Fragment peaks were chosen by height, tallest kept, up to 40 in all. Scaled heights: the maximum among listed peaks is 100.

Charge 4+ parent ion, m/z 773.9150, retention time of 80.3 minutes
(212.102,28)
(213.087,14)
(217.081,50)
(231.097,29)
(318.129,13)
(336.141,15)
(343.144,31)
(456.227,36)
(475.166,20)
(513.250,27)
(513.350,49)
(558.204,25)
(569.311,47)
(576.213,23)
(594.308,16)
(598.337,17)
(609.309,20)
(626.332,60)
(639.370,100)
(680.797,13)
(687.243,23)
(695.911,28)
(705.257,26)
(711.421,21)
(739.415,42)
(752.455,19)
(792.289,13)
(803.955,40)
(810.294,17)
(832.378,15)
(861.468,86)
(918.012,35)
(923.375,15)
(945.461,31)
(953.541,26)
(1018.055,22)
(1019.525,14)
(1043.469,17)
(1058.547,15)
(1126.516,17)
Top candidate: KDGNASGTTLLEALDCILPPTRPTDKPLR (0.90)
Modified residues: none; Elemental formula: C133H226N38O44S; Calculated mass: 3091.6336 Da; Error: -0.9 ppm; Bond coverage: 11 of 28; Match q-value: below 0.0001; Observed mass: 3091.631 Da
Annotation: 217.081 internal TD, 513.350 y4, 639.370 y11^2+, 695.911 y12^2+, 711.421 y6-H2O, 752.455 y13^2+, 803.955 y14^2+, 832.378 b9, 861.468 y15^2+, 918.012 y16^2+, 945.461 b10, 953.541 y17^2+, 1018.055 y18^2+, 1058.547 b11
Probably co-isolated: GIPNMLLSEEETES/2 at m/z 774.86, with 336.141 y3, 513.250 b5, 626.332 b6, 739.415 b7, 810.294 y7

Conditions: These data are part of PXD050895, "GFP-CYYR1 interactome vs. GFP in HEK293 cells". Sample organism: Homo sapiens. GFP-Trap pull-down from transfected HEK293 lysates, on-bead trypsin/LysC digestion, C18 StageTip desalting; nanoLC (50 cm C18, 91 min gradient) on Q Exactive HF-X, data-dependent top-20 HCD, label-free quantification. The sample: strain: HEK293; material: cell lysate; extract: GFP-Trap affinity pull-down. Digestion protease: trypsin. MS2 spectra: HCD, acquired on Q Exactive HF-X.